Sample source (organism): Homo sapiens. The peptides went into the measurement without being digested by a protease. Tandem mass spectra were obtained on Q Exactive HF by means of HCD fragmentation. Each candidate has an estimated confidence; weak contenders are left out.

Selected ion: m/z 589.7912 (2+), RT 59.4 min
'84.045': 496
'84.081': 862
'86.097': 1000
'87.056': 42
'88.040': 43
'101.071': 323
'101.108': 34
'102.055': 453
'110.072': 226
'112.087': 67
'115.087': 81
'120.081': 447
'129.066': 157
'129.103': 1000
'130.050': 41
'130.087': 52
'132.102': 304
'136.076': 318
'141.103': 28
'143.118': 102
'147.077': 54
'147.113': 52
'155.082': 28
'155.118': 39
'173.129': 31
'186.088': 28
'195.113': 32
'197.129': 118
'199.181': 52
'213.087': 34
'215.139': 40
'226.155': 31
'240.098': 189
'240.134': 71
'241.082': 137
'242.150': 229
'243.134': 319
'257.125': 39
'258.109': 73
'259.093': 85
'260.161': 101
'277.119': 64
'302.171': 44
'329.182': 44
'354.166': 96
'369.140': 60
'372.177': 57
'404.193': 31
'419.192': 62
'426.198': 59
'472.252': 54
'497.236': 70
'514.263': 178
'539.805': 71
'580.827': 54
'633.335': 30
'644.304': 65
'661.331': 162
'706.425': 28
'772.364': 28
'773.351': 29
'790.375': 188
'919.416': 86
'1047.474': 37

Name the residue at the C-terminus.
Leucine or isoleucine [L/I].

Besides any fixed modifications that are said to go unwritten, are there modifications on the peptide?
Modifications to report: none.

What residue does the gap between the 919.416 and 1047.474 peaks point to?
Measured gap 128.058 versus residue mass 128.059: a match to glutamine (Q).

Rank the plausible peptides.
KEANAFEEQL
P(correct): 0.99

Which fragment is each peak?
84.045 (immonium E-H2O), 84.081 (immonium K-NH3), 86.097 (immonium L/I), 87.056 (immonium N), 101.071 (immonium Q), 101.108 (a1), 102.055 (immonium E), 120.081 (immonium F), 132.102 (y1), 240.134 (b2-H2O), 242.150 (y2-H2O), 243.134 (y2-NH3), 257.125 (internal-ANA), 260.161 (y2), 329.182 (b3), 372.177 (y3-NH3), 404.193 (internal-ANAF), 426.198 (b4-NH3), 497.236 (b5-NH3), 514.263 (b5), 633.335 (a6), 644.304 (b6-NH3), 661.331 (b6), 772.364 (b7-H2O), 773.351 (b7-NH3), 790.375 (b7), 919.416 (b8), 1047.474 (b9)

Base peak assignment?
The peak at m/z 86.097 belongs to immonium L/I, i.e. the immonium ion of leucine or isoleucine.

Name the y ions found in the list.
y1 and y2.

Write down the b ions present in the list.
b3, b5, b6, b7, b8 and b9.